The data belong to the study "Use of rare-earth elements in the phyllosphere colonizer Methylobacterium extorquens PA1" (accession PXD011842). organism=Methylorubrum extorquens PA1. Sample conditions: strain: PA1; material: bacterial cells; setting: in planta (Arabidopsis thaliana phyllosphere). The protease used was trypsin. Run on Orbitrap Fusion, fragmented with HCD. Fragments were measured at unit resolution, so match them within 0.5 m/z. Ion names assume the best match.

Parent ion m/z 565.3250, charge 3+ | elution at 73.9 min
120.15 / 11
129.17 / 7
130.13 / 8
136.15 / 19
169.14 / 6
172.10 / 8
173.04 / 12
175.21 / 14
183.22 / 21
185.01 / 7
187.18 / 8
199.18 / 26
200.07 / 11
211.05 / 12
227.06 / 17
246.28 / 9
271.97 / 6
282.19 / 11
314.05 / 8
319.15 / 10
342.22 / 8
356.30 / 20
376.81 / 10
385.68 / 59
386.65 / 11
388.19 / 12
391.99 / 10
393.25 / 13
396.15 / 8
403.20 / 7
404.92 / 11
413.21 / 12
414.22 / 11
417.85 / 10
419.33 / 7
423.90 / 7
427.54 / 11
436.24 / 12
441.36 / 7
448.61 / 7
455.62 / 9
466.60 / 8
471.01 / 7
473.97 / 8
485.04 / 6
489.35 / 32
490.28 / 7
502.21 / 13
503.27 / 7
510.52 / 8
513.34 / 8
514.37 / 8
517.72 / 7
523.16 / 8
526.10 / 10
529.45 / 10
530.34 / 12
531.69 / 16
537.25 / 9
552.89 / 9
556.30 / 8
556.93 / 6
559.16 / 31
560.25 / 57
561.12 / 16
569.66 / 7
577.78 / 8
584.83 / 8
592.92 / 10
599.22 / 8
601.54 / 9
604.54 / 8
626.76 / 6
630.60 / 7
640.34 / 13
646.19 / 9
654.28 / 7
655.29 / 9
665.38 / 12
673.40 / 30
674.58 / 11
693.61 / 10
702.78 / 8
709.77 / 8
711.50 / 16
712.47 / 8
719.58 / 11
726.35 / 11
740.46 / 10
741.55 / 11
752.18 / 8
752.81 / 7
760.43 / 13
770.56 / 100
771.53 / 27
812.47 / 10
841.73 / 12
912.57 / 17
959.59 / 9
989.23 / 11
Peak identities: {"y1": 175.21, "a2": 199.18, "b2": 227.06, "y2": 246.28, "b3": 342.22, "y8^2": 385.68, "y4": 388.19, "b9^2": 427.54, "b4": 441.36, "y5": 489.35, "y5+i": 490.28, "y6": 560.25, "y6+i": 561.12, "b6": 640.34, "y7": 673.40, "y7+i": 674.58, "b7": 711.50, "b7+i": 712.47, "b17^2": 760.43, "y8": 770.56, "y8+i": 771.53, "y10": 912.57}
Possible sequences:
1. LLDVAQAAAAPLATAAAR (99%)
Elemental formula: C74H128N22O23; Share of listed intensity explained: 40%; Cleavages seen: 14 of 17; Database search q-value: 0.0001; Observed mass: 1692.953 Da; Stretches of unproven order: A5-Q6